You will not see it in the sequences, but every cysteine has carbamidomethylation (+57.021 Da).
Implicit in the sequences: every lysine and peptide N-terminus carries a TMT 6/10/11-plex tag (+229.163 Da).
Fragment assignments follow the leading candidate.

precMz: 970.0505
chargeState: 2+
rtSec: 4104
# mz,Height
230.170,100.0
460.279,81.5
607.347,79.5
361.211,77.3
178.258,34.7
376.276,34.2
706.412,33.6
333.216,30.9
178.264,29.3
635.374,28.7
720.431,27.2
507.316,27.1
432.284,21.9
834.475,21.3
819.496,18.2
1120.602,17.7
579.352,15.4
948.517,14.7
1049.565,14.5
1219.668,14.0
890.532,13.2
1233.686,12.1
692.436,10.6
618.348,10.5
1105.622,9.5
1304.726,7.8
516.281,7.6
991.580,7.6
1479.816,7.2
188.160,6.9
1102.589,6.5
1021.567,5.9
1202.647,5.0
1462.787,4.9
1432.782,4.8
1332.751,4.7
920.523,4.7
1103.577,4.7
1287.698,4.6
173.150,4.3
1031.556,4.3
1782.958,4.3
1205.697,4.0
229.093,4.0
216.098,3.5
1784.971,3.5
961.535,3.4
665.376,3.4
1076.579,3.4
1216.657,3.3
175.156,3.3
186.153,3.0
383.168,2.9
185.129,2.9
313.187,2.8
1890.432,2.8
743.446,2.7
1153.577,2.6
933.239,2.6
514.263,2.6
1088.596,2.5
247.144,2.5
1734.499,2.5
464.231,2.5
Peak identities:
whole tag	230.170
b2	460.279
b3	607.347
b1	361.211
y1	376.276
y4	706.412
a1	333.216
y3	635.374
b4	720.431
y2	507.316
a2	432.284
b5	834.475
y5	819.496
b8	1120.602
a3	579.352
b6	948.517
b7	1049.565
y9	1219.668
y6	890.532
b9	1233.686
a4	692.436
y3-NH3	618.348
y8	1105.622
b10	1304.726
y7	991.580
y11	1479.816
b8-H2O	1102.589
a7	1021.567
y9-NH3	1202.647
y11-NH3	1462.787
b11	1432.782
y10	1332.751
a6	920.523
b8-NH3	1103.577
b10-NH3	1287.698
b7-H2O	1031.556
a9	1205.697
NN internal	229.093
NT internal	216.098
parent-NH3 2+	961.535
b9-NH3	1216.657
AL internal	185.129
LAQ internal	313.187
y8-NH3	1088.596
VF internal	247.144
Call: MVFINNTALAQMK
Match confidence: confident
Lower-ranked matches: none
Formula: C81[13C]8H149N19[15N]2O22S2
Explained intensity: 87%
Backbone bonds with an ion: 12 of 12
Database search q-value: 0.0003
Source protein: Leucine-rich PPR motif-containing protein, mitochondrial (Lrpprc, G3GV47)
Protein's organism: Cricetulus griseus

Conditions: Species: Cricetulus griseus. Enzymatic digestion was performed using trypsin. The measurements used Orbitrap Fusion Lumos as the mass spectrometer and HCD for fragmentation.